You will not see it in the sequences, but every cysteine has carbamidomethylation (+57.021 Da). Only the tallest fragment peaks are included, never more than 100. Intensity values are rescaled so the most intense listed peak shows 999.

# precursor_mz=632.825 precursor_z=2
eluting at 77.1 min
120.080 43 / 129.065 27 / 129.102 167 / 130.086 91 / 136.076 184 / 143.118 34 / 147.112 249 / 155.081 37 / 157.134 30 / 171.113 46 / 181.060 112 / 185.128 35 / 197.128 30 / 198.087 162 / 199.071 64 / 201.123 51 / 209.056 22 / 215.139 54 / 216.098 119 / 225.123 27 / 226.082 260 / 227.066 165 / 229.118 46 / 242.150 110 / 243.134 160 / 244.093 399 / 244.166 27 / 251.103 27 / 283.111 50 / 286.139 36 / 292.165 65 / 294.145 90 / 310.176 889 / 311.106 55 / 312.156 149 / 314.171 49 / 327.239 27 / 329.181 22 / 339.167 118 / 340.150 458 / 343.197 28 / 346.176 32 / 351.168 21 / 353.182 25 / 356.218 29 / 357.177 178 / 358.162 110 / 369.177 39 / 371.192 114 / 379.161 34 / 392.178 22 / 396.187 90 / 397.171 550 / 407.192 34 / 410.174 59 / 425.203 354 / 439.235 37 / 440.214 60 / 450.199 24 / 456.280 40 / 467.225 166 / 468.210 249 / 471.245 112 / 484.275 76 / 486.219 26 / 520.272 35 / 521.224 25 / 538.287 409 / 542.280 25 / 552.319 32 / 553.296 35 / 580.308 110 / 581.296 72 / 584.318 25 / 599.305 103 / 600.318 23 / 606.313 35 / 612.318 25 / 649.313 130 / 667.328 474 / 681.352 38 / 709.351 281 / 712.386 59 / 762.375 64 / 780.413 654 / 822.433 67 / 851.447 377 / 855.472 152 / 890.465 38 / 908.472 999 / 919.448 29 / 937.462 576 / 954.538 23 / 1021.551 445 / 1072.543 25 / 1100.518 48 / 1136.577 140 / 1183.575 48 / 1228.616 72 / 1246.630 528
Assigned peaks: int GA = 129.065, y1-H2O = 129.102, y1-NH3 = 130.086, imm. Y = 136.076, int LG-CO = 143.118, y1 = 147.112, int AL-CO = 157.134, int LG = 171.113, int AL = 185.128, int DL-CO = 201.123, int LE-CO = 215.139, a2 = 216.098, int LE-H2O = 225.123, b2-H2O = 226.082, b2-NH3 = 227.066, int DL = 229.118, int LGA = 242.150, int LE = 243.134, b2 = 244.093, int DLG = 286.139, y2-H2O = 292.165, y2 = 310.176, int ALE = 314.171, a3 = 329.181, b3-H2O = 339.167, b3-NH3 = 340.150, int LEL = 356.218, b3 = 357.177, int ELD = 358.162, int GALE = 371.192, int LDY = 392.178, b4-H2O = 396.187, b4-NH3 = 397.171, y3-H2O = 407.192, y3 = 425.203, b5-H2O = 467.225, b5-NH3 = 468.210, int LELD = 471.245, y4-H2O = 520.272, int ELDY = 521.224, y4 = 538.287, b6-H2O = 580.308, b6-NH3 = 581.296, y5-H2O = 649.313, y5 = 667.328, b7-H2O = 709.351, y6 = 780.413, b8-H2O = 822.433, y7 = 851.447, y8-H2O = 890.465, y8 = 908.472, b9-H2O = 937.462, y9 = 1021.551, b10-H2O = 1100.518, y10 = 1136.577
Top hit: QDLGALELDYK
Confidence: 0.99
Other contenders: nothing close
Elemental formula: C56H89N13O20
Calculated monoisotopic mass: 1263.6347 Da
Matched intensity: 80%
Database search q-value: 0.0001
Residues the ladder does not order: none

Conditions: Recorded for this sample: organism: Cuerna striata; material: spermatostyles (pooled from several males); extract: SDS-PAGE gel slice, in-gel tryptic digest; fraction: gel slice 3. Cleavage enzyme: trypsin. Acquisition was done on Orbitrap Fusion Lumos.